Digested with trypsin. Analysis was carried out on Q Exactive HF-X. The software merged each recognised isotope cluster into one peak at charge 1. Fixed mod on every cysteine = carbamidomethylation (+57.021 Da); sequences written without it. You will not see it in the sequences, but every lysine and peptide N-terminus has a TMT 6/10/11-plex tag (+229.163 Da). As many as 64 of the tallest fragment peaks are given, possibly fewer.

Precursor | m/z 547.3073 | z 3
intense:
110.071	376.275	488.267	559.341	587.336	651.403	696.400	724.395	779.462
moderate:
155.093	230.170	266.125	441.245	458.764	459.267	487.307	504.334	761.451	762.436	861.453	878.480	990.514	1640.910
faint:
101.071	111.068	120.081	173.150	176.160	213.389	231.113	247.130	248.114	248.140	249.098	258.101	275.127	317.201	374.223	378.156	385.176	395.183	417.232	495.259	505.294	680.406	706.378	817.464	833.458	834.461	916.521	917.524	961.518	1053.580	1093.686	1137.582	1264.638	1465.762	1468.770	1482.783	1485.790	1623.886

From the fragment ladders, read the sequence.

Precursor: m/z 547.3073; charge: 3+; neutral mass: 1638.900 Da.

y series (read from the C-terminus; start 19.018, water plus a proton):
y1 376.275: +357.257 = K(+229.16)
y2 504.334: +128.059 = Q
y3 651.403: +147.069 = F
y4 779.462: +128.059 = Q
y5 916.521: +137.059 = H
y6 1053.580: +137.059 = H
The gap from the last y ion to the whole peptide (MH+) is 586.33, which corresponds to a gap (residues unknown)

b ions in order from the N-terminus, measured from a proton (1.007):
b1 317.201: +316.194 = S with the terminal +229.16
b2 374.223: +57.022 = G
b3 488.267: +114.044 = N
b4 587.336: +99.069 = V
b5 724.395: +137.059 = H
b6 861.453: +137.058 = H
b 1264.638: +403.185 = a gap (residues unknown)
(MH+ - H2O) less the final b ion: 357.26 = K(+229.16)

Match = SGNVHHQFQK, mass (calc.) = 1638.900 Da.

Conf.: confident
Identified fragments: 101.071 is imm(Q); 110.071 is imm(H); 120.081 is imm(F); 230.170 is intact tag; 247.130 is HH-CO internal; 266.125 is HQ internal; 275.127 is HH internal; 317.201 is b1; 374.223 is b2; 376.275 is y1; 458.764 is y5^2; 487.307 is y2-NH3; 488.267 is b3; 495.259 is b7^2; 504.334 is y2; 559.341 is a4; 587.336 is b4; 651.403 is y3; 696.400 is a5; 706.378 is b5-H2O; 724.395 is b5; 761.451 is y4-H2O; 762.436 is y4-NH3; 779.462 is y4; 833.458 is a6; 861.453 is b6; 916.521 is y5; 1053.580 is y6; 1264.638 is b9